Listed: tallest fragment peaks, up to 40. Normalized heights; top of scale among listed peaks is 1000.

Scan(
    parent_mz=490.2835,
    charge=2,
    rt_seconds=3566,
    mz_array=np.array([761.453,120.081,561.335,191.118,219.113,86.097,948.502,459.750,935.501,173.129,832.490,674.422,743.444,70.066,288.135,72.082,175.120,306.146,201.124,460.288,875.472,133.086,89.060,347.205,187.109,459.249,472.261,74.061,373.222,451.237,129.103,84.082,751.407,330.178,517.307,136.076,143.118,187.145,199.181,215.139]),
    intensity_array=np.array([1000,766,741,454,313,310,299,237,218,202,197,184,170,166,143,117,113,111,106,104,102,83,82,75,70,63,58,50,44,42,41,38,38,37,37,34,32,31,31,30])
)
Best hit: FASITITAR (99%)
Monoisotopic mass: 978.5498 Da
Precursor error: +2.7 ppm
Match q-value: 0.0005
Order not fixed by the main ion series: T7-A8
Explained peaks: [(74.061, "imm(T)"), (86.097, "imm(L/I)"), (120.081, "imm(F)"), (173.129, "internal SI-CO"), (175.120, "y1"), (187.145, "internal IT-CO"), (191.118, "a2"), (201.124, "internal SI"), (215.139, "internal IT"), (219.113, "b2"), (288.135, "b3-H2O"), (306.146, "b3"), (330.178, "y3-NH3"), (347.205, "y3"), (460.288, "y4"), (561.335, "y5"), (674.422, "y6"), (743.444, "y7-H2O"), (761.453, "y7"), (832.490, "y8")]

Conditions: Species of origin: Homo sapiens. Recorded for this sample: extract: MHC class I immunoprecipitated peptides. Digestion enzyme: none used. Acquisition instrument: orbitrap.